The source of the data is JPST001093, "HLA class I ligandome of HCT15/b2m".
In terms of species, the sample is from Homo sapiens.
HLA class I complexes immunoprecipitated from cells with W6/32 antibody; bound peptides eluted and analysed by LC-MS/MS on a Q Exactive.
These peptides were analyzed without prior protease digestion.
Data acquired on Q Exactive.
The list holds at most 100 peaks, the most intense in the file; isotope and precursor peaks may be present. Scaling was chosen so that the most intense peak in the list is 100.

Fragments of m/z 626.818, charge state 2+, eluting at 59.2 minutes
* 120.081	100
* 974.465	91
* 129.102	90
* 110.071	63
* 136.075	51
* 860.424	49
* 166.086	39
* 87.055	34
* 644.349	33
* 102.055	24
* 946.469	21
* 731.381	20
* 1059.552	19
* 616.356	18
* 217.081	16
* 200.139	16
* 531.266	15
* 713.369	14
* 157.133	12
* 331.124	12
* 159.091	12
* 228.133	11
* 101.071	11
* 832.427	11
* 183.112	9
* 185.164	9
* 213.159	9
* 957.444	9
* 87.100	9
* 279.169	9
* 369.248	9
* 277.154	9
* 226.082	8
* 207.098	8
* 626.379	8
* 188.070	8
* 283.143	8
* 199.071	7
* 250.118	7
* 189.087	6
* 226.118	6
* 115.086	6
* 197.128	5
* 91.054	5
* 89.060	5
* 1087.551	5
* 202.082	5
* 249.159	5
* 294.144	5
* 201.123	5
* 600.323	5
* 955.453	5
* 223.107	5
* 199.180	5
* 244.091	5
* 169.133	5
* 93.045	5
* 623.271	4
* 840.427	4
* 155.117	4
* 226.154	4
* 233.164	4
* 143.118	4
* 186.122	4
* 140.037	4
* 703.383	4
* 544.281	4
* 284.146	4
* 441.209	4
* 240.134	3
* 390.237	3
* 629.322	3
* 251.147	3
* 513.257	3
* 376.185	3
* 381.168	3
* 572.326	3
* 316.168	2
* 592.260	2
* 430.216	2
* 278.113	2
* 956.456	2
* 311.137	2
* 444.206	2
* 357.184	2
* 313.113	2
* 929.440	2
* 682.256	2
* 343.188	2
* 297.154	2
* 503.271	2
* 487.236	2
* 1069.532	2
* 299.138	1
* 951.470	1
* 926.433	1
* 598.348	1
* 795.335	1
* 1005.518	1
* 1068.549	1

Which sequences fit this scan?
RWSTISENLF - high

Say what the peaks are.
imm(N) (87.055), imm(E) (102.055), imm(F) (120.081), imm(W) (159.091), y1+ (166.086), y2+ (279.169), internal SEN-H2O (313.113), internal SEN (331.124), b2+ (343.188), y3-NH3+ (376.185), b3+ (430.216), internal ISEN (444.206), a4+ (503.271), b4-H2O+ (513.257), b4+ (531.266), b9++ (544.281), y5-NH3+ (592.260), a5+ (616.356), b5+ (644.349), a6+ (703.383), b6-H2O+ (713.369), b6+ (731.381), a7+ (832.427), b7+ (860.424), a8+ (946.469), b8-NH3+ (957.444), b8+ (974.465), a9+ (1059.552), b9-H2O+ (1069.532), b9+ (1087.551)

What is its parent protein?
Nucleoporin Nup37 (NUP37, Q8NFH4), residues 258 to 267.

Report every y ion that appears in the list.
y1 and y2.

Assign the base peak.
The identity of the m/z 120.081 peak is imm(F): the immonium ion of phenylalanine.